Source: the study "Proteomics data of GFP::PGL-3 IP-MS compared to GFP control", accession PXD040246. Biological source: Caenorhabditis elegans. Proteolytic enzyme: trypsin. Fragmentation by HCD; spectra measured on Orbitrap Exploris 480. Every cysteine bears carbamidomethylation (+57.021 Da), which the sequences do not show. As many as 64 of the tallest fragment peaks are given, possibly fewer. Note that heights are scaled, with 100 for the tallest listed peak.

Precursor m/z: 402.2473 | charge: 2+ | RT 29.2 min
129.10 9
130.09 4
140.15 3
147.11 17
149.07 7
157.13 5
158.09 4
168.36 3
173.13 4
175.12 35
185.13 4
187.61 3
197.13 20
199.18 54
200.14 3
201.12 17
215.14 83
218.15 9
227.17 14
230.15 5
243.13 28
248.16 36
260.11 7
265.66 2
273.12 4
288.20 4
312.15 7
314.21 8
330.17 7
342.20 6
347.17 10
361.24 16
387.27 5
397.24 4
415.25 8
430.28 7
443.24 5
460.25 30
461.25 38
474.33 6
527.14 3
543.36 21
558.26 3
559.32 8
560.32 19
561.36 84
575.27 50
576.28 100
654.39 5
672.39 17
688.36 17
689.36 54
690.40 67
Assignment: LESLLTK (confidence 0.90); or LESLITK (confidence 0.10)
The I/L forms fit the peaks equally well.
Modifications: none | Elemental formula: C36H66N8O12 | Calculated mass: 802.4800 Da | Bond coverage: 6 of 6 | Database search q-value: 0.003 | Measured neutral mass: 802.480 Da | Order not fixed by the main ion series: none
Fragment annotation, taking the likeliest candidate: 147.11 -> y1; 248.16 -> y2; 361.24 -> y3; 474.33 -> y4; 561.36 -> y5; 690.40 -> y6; 243.13 -> b2; 330.17 -> b3; 129.10 -> y1-H2O; 130.09 -> y1-NH3; 230.15 -> y2-H2O; 672.39 -> y6-H2O; 312.15 -> b3-H2O; 215.14 -> a2; 173.13 -> int SL-CO; 199.18 -> int LL-CO; 201.12 -> int SL; 227.17 -> int LL; 314.21 -> int SLL; 415.25 -> int SLLT